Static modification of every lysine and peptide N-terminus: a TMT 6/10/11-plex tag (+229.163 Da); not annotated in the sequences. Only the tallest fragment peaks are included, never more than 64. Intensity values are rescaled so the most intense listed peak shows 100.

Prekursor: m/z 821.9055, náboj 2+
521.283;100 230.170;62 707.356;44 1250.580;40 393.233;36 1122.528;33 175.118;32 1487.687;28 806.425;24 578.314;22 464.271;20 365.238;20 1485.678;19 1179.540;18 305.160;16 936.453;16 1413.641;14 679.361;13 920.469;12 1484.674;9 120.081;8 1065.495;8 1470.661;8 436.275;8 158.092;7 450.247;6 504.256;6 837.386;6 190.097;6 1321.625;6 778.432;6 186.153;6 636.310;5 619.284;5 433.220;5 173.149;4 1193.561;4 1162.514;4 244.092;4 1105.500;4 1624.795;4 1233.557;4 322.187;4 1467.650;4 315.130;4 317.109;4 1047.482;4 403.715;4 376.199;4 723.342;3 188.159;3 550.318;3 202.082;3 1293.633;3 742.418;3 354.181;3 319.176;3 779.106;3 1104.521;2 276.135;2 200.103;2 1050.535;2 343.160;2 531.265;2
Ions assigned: 175.118 y1 +R, 322.187 y2 +F, 450.247 y4 +GA, 521.283 y5 +A, 636.310 y6 +D, 723.342 y7 +S, 837.386 y8 +N, 936.453 y9 +V, 1065.495 y10 +E, 1179.540 y11 +N, 393.233 b1 +Y, 464.271 b2 +A, 578.314 b3 +N, 707.356 b4 +E, 806.425 b5 +V, 920.469 b6 +N, 1122.528 b8 +SD, 1193.561 b9 +A, 1250.580 b10 +G, 1321.625 b11 +A, 158.092 y1-NH3, 305.160 y2-NH3, 376.199 y3-NH3, 433.220 y4-NH3, 504.256 y5-NH3, 619.284 y6-NH3, 1047.482 y10-H2O, 1162.514 y11-NH3, 1104.521 b8-H2O, 1105.500 b8-NH3, 1233.557 b10-NH3, 365.238 a1, 436.275 a2, 550.318 a3, 679.361 a4, 778.432 a5, 1293.633 a11, 200.103 internal-AGA, 202.082 internal-NS, 244.092 internal-NE, 276.135 internal-GAF, 315.130 internal-ANE, 317.109 internal-NSD, 343.160 internal-NEV, 120.081 immonium F, 230.170 intact tag
Match: YANEVNSDAGAFR
Chance of being right: 99%
Modifications: only the fixed ones; Chemical formula: C68[13C]4H108N19[15N]O24; Theoretical neutral mass: 1641.7950 Da; Precursor error: +0.9 ppm; Matched intensity: 84%; Backbone bonds with an ion: 12 of 12; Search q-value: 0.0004; From protein: Signal recognition particle subunit SRP68 (SRP68, Q00004); Neutral mass: 1641.796 Da; Stretches of unproven order: none

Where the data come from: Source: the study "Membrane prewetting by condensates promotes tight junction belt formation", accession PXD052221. Biological source: Canis lupus familiaris. Conditions of this sample: strain: MDCK-II. The digestion used trypsin. Source instrument: Orbitrap Fusion Lumos.